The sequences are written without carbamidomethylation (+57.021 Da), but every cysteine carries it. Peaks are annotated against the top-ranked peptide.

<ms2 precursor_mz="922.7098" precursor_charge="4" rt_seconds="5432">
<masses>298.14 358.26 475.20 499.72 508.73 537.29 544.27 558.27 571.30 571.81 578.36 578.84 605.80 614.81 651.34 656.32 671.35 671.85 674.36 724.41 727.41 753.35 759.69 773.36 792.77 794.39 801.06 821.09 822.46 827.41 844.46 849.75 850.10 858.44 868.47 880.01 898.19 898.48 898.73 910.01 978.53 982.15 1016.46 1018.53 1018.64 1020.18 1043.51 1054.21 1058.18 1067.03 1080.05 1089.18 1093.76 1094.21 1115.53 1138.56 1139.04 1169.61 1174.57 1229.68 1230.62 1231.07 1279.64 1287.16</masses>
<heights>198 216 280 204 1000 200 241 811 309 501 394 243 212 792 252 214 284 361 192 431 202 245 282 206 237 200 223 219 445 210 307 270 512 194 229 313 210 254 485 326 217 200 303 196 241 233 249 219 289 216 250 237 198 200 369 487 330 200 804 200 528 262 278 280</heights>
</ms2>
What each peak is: 844.46 = y7, 571.30 = y10²⁺ +PEA, 1138.56 = y19²⁺, 1230.62 = y21²⁺ +LA, 1287.16 = y22²⁺ +I, 858.44 = y22³⁺, 773.36 = b7, 1016.46 = b9 +NE, 508.73 = b9²⁺, 1115.53 = b10 +V, 558.27 = b10²⁺, 614.81 = b11²⁺ +I, 671.35 = b12²⁺ +L, 849.75 = b22³⁺, 898.48 = y8-NH3, 499.72 = b9-H2O²⁺, 605.80 = b11-H2O²⁺, 298.14 = int. PEA, 671.85 = b12²⁺ 13C
First choice: LGDKETENEVILAENDILHHEFPEAVLDCLPK
Est. probability: 90%
Close rivals: none
Modified residues: only the fixed ones
Share of listed intensity explained: 37%
Observed mass: 3686.810 Da
Residues the ladder does not order: L1-E7, N8-E9, E14-F22, P23-A25, V26-K32

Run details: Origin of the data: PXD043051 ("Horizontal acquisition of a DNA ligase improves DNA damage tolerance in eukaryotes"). organism=Adineta vaga. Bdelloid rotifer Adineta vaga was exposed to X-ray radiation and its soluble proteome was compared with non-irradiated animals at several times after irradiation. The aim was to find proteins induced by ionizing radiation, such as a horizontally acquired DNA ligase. Sample details: material: whole animal soluble protein extract. Protease used: trypsin. The mass spectrometer used for acquisition was timsTOF Pro.